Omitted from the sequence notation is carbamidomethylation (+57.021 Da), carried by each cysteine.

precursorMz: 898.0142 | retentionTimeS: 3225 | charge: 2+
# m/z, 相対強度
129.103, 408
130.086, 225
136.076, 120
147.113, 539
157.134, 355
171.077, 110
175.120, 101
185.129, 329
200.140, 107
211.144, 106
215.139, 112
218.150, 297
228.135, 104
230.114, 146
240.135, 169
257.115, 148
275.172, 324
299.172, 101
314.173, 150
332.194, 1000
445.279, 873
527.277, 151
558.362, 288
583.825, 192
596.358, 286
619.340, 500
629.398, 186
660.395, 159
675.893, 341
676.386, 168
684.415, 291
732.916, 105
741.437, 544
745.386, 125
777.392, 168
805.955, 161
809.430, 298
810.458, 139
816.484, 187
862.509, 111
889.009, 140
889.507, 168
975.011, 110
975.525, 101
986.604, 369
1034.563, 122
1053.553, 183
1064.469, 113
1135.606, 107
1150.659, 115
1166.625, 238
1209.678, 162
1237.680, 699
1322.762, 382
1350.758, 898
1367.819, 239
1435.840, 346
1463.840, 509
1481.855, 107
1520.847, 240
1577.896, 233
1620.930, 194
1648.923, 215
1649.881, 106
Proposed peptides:
- ALENPQRPFLAILGGAK [99%]
Chemical formula: C82H135N23O22
Mass error: -0.8 ppm
Explained intensity: 79%
Cleavages seen: 13 of 16
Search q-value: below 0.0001
Annotated peaks:
- 332.194: y4
- 1350.758: b12
- 445.279: y5
- 1237.680: b11
- 741.437: y14²⁺
- 147.113: y1
- 1463.840: b13
- 619.340: b11²⁺
- 129.103: y1-H2O
- 1322.762: a12
- 986.604: y10
- 157.134: a2
- 1435.840: a13
- 185.129: b2
- 275.172: y3
- 809.430: b7
- 218.150: y2
- 684.415: y13²⁺
- 558.362: y6
- 1520.847: b14
- 1367.819: y13
- 1166.625: b10
- 1577.896: b15
- 130.086: y1-NH3
- 1648.923: b16
- 1620.930: a16
- 583.825: b10²⁺
- 629.398: y7
- 1053.553: b9
- 889.507: p-NH3²⁺
- 1209.678: a11
- 805.955: y15²⁺
- 527.277: b9²⁺
- 314.173: b3
- 889.009: p-H2O²⁺
- 862.509: y16²⁺
- 200.140: y2-H2O
- 1481.855: y14
- 732.916: y14-NH3²⁺
- 228.135: LGG internal
- 299.172: LGGA internal

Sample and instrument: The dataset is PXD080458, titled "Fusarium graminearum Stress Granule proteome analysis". The material is from Fusarium graminearum. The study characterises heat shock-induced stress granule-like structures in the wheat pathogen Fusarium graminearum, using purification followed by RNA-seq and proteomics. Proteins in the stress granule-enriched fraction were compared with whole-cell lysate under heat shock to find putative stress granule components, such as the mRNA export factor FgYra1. The sample: extract: stress granule-enriched fraction. The proteins had been digested by trypsin. Mass spectrometer: Q Exactive.